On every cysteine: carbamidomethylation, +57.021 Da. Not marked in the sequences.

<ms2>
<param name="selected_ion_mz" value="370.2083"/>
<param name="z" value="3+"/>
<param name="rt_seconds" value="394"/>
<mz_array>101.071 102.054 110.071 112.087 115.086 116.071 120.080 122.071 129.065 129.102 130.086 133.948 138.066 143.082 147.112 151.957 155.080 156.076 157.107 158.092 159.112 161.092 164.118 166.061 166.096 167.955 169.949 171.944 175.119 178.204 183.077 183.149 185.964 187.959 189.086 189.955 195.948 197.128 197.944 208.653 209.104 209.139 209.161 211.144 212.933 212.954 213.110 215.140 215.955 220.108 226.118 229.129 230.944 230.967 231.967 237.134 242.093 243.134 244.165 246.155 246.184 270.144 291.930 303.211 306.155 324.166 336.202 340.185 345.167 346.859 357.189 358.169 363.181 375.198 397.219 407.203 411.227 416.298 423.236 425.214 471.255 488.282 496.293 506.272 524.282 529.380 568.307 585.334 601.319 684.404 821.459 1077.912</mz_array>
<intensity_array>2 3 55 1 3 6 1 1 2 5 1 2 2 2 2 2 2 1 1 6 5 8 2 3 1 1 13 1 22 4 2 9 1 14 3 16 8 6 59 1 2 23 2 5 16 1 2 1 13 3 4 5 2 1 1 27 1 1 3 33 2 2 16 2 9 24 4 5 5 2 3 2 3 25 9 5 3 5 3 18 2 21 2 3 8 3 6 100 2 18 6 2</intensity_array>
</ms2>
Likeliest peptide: TSVHVPLEAR [0.99]
Mods: none | Calculated mass: 1107.6037 Da | Precursor mass error: -0.5 ppm | Explained intensity: 65% | Cleavages seen: 8 of 9 | Order taken from the database: T1-S2
Fragment ions: 102.054 [immonium E], 110.071 [immonium H], 112.087 [immonium R-17], 157.107 [y1-18], 158.092 [y1-17], 161.092 [a2], 175.119 [y1], 183.149 [internal PL-28], 189.086 [b2], 197.128 [internal VP], 209.139 [internal VH-28], 211.144 [internal PL], 213.110 [b4^2+], 215.140 [internal LE-28], 229.129 [y2-17], 237.134 [internal VH], 243.134 [internal LE], 246.155 [y2], 270.144 [b3-18], 306.155 [internal SVH-18], 324.166 [internal SVH], 336.202 [internal VHV], 340.185 [internal PLE], 357.189 [y3-18], 358.169 [y3-17], 375.198 [y3], 397.219 [a4], 407.203 [b4-18], 423.236 [internal SVHV], 425.214 [b4], 471.255 [y4-17], 488.282 [y4], 506.272 [b5-18], 524.282 [b5], 568.307 [y5-17], 585.334 [y5], 684.404 [y6], 821.459 [y7]

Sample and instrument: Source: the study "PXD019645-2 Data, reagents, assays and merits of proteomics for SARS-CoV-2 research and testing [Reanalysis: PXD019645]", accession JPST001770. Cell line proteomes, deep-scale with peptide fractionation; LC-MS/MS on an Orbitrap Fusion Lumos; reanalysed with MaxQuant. The protein sample was treated with trypsin for digestion. Recorded on Orbitrap Fusion Lumos.